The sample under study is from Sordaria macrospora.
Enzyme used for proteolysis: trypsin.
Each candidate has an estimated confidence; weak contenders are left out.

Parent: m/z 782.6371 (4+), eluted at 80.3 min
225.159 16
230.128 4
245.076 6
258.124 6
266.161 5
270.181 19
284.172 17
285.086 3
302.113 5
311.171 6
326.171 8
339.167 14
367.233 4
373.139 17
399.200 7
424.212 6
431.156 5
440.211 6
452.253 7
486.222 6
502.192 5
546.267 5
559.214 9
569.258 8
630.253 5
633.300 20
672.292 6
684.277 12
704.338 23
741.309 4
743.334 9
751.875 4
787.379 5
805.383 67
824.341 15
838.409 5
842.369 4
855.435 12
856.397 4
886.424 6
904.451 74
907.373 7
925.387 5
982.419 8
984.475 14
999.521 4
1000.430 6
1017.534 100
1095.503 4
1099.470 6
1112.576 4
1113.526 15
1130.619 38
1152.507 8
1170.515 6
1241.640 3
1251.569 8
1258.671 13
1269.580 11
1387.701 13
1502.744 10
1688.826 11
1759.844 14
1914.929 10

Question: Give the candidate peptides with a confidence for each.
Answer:
#1 VAVPVENEDGTTGVAWDEQIIVTASFDHK (confidence 99%)

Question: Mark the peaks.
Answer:
int AW-CO	230.128
int ED	245.076
int AW	258.124
y2-H2O	266.161
b3	270.181
y2	284.172
int WD	302.113
int PVE	326.171
b4	367.233
y3	399.200
int WDE	431.156
int PVEN	440.211
int DEQI	486.222
int AWDE	502.192
y4	546.267
int WDEQ	559.214
int PVENE	569.258
y5	633.300
y6	704.338
y13(2+)	751.875
y7-H2O	787.379
y7	805.383
y8	904.451
y9-H2O	999.521
y9	1017.534
y10	1130.619
y11-NH3	1241.640
b13-H2O	1251.569
y11	1258.671
b13	1269.580
y13	1502.744
y14	1688.826
y15	1759.844

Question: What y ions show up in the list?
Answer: y2, y3, y4, y5, y6, y7, y8, y9, y10, y11, y13, y14 and y15.

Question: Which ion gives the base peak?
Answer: It is y9 at m/z 1017.534: the last 9 residues (IVTASFDHK), charge 1+.

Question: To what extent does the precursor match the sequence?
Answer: +1.5 ppm, based on a calculated m/z of 782.6359.